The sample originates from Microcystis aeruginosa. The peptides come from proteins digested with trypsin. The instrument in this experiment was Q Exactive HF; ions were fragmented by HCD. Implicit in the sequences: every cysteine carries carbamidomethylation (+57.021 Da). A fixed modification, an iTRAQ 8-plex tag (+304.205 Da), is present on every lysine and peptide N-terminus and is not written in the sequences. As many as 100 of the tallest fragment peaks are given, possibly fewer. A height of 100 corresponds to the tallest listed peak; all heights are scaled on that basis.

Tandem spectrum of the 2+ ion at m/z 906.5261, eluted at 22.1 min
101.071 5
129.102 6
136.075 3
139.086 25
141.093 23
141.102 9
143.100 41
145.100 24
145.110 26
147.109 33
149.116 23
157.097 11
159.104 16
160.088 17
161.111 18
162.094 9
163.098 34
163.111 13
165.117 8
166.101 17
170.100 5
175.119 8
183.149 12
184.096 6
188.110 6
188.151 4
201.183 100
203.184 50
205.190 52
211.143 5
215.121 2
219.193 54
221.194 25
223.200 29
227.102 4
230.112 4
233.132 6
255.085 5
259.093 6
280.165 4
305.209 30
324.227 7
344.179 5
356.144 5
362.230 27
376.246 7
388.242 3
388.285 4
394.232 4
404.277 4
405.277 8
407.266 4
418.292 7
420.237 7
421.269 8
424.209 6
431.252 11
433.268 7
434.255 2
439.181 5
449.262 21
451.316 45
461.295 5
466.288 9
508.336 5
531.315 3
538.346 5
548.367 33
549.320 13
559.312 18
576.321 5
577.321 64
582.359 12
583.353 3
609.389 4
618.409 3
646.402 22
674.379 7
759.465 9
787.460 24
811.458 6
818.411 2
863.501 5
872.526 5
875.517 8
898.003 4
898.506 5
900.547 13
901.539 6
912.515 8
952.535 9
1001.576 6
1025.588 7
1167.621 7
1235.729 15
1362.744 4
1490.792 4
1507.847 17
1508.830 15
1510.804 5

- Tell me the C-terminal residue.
  Lysine (K).

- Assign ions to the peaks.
  y1 +K 451.32, y2 +M 582.36, y4 +TQ 811.46, y5 +T 912.52, y6 +L 1025.59, y8 +PI 1235.73, b1 +G 362.23, b2 +S 449.26, b3 +Q 577.32, b4 +P 674.38, b5 +I 787.46, b6 +L 900.55, b7 +T 1001.58, b2-H2O 431.25, b3-H2O 559.31, a2 421.27, a3 549.32, a5 759.47, p-NH3^2+ 898.00, int. PIL 324.23, imm Q 101.07, cleaved tag 305.21, p-NH3^2+ isotope 898.51

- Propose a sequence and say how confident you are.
    GSQPILTTQMK (secure, 99%)